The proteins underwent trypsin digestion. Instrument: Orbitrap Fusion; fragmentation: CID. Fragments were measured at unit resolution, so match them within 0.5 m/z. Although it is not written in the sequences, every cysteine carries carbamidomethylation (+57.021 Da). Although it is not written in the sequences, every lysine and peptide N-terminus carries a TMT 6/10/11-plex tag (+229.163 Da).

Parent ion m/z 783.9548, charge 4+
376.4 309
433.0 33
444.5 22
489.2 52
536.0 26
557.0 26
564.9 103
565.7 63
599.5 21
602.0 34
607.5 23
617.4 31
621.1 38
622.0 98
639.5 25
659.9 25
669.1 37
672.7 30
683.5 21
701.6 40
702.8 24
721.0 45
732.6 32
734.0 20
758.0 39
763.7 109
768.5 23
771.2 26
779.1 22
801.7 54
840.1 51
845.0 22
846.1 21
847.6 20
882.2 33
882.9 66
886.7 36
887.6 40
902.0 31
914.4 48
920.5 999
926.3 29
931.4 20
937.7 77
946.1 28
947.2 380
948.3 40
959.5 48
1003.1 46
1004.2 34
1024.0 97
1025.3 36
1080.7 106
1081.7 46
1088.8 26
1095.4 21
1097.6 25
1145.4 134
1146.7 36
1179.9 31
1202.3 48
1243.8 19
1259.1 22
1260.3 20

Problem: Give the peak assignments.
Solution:
376.4 → y1+
564.9 → b9++
1024.0 → b17++
1003.1 → y15++
887.6 → b7+
701.6 → b5+
732.6 → y4+
683.5 → b5-H2O+

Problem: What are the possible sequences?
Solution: TISAVGEQLLPTVEHLQLELDQLK (0.99)